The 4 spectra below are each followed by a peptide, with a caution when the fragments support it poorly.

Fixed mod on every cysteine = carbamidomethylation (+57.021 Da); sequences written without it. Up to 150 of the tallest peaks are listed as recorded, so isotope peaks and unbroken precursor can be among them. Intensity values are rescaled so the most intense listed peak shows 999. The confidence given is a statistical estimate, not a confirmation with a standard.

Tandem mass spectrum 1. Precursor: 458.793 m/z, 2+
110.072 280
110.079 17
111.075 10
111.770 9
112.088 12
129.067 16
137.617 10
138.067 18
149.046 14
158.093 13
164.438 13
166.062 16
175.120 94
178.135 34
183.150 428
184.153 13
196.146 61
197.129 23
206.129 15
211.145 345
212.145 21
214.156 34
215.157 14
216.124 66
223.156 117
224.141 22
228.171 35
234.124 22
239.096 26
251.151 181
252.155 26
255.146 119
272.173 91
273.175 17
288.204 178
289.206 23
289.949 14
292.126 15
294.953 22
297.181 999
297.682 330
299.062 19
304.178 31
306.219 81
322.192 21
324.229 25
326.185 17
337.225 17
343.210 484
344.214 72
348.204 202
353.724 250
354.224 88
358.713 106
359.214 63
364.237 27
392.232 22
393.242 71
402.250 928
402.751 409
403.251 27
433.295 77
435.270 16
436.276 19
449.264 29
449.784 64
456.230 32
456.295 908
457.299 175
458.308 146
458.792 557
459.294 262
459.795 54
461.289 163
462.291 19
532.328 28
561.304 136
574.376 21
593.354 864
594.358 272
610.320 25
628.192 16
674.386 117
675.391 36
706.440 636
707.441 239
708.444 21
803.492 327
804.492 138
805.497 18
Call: LPLHIAPR, probability 99%
Molecular formula: C43H73N13O9; Calculated monoisotopic mass: 915.5654 Da; Precursor neutral mass: 915.571 Da
Identified fragments:
y_1 175.120
y_2 272.173
y_3 343.210
y_4 456.295
y_5 593.354
y_5++ 297.181
y_6 706.440
y_6++ 353.724
y_7 803.492
y_7++ 402.250
b_2 211.145
b_3 324.229
b_4 461.289
b_5 574.376
y_1-NH3 158.093
y_2-NH3 255.146
y_3-NH3 326.185
b_3-H2O 306.219
a_2 183.150
a_4 433.295
precursor-H2O++ 449.784
precursor++ 458.792
int(LH-CO) 223.156
int(LH) 251.151
int(PLH) 348.204
int(LHI) 364.237
int(LHIA) 435.270
int(PLHIA) 532.328
imm H 110.072
imm R-NH3 112.088
imm H M+1 111.075
a_2 M+1 184.153
int(LH) M+1 252.155
y_2 M+1 273.175
y_5++ M+1 297.682
y_3 M+1 344.214
y_6++ M+1 354.224
y_7++ M+1 402.751
y_7++ M+2 403.251
y_4 M+1 457.299
precursor++ M+1 459.294
precursor++ M+2 459.795
b_4 M+1 462.291
y_5 M+1 594.358
y_6 M+1 707.441
y_6 M+2 708.444
y_7 M+1 804.492
y_7 M+2 805.497

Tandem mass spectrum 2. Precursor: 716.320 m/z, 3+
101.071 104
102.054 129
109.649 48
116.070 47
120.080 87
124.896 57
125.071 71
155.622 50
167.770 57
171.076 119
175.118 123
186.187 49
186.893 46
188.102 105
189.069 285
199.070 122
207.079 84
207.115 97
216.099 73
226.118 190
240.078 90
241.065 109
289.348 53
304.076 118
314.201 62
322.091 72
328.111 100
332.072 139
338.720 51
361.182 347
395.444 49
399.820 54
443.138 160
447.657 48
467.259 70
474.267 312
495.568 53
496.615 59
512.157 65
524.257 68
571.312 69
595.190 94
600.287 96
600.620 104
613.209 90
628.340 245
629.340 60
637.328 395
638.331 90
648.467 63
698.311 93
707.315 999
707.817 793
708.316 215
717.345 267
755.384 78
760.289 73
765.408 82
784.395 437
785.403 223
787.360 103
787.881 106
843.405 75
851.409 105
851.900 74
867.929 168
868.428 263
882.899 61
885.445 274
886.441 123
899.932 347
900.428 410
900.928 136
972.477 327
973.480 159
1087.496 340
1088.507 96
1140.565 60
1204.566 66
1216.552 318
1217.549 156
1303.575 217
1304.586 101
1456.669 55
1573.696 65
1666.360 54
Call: NQCRRQ(deam)SEDSTFYLGER, probability 45% or NQ(deam)CRRQSEDSTFYLGER, probability 20% or N(deam)QCRRQSEDSTFYLGER, probability 15% or NQCRRQSEDSTFYLGER isolated at M+1, probability 10%
Precursor neutral mass: 2145.938 Da
Identified fragments (best match):
y_1 175.118
y_3 361.182
y_4 474.267
y_5 637.328
y_6 784.395
y_7 885.445
y_8 972.477
y_9 1087.496
y_10 1216.552
y_11 1303.575
y_7-NH3 868.428
b_5-NH3 698.311
imm Q 101.071
imm E 102.054
imm F 120.080
y_5 M+1 638.331
y_6 M+1 785.403
y_7 M+1 886.441
y_8 M+1 973.480
y_9 M+1 1088.507
y_10 M+1 1217.549
y_11 M+1 1304.586

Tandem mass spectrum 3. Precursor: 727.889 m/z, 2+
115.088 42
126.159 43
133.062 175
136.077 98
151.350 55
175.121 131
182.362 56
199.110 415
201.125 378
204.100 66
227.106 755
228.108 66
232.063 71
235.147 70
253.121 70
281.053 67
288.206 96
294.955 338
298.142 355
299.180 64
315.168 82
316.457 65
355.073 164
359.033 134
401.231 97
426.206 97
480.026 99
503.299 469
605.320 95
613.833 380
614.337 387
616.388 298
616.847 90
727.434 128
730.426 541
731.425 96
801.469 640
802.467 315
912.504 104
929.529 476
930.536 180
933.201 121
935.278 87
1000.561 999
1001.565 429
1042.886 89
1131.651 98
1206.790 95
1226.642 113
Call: DLPEAQANLSQLR, probability 99%
Molecular formula: C61H103N19O22; Calculated monoisotopic mass: 1453.7525 Da; Precursor neutral mass: 1453.763 Da
Identified fragments:
y_1 175.121
y_2 288.206
y_4 503.299
y_5 616.388
y_6 730.426
y_7 801.469
y_7++ 401.231
y_8 929.529
y_9 1000.561
y_11 1226.642
y_11++ 613.833
y_8-NH3 912.504
y_11-NH3++ 605.320
a_2 201.125
int(PE-CO) 199.110
int(PE) 227.106
int(PEA) 298.142
int(NLS) 315.168
int(PEAQ) 426.206
int(PE) M+1 228.108
y_11++ M+1 614.337
y_6 M+1 731.425
y_7 M+1 802.467
y_8 M+1 930.536
y_9 M+1 1001.565

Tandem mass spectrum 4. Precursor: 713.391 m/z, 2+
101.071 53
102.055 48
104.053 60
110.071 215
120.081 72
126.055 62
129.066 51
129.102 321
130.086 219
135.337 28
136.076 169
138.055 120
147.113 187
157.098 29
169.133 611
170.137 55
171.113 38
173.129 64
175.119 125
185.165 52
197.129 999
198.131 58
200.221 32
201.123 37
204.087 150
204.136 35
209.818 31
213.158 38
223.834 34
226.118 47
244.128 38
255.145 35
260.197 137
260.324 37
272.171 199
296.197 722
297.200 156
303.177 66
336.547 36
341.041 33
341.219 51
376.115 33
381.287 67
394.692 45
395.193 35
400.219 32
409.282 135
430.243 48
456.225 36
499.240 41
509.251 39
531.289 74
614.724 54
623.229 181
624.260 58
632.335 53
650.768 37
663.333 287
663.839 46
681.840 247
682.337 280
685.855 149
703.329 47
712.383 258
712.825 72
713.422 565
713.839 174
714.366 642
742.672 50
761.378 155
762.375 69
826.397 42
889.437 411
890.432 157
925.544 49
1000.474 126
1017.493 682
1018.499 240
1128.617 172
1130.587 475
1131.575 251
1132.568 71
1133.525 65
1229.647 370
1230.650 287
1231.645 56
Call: PVVIQQETTGTPR, probability 99%
Molecular formula: C61H104N18O21; Calculated monoisotopic mass: 1424.7623 Da; Precursor neutral mass: 1424.767 Da
Identified fragments:
y_1 175.119
y_2 272.171
y_4 430.243
y_5 531.289
y_6 632.335
y_7 761.378
y_8 889.437
y_9 1017.493
y_9++ 509.251
y_10 1130.587
y_11 1229.647
b_2 197.129
b_3 296.197
b_4 409.282
y_2-NH3 255.145
y_9-NH3 1000.474
a_2 169.133
a_4 381.287
int(VI-CO) 185.165
int(VI) 213.158
int(VIQ) 341.219
imm Q 101.071
imm E 102.055
a_2 M+1 170.137
b_2 M+1 198.131
b_3 M+1 297.200
y_7 M+1 762.375
y_9 M+1 1018.499
y_11 M+1 1230.650
y_11 M+2 1231.645

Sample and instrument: Organism(s): Homo sapiens. Fragmentation type: HCD.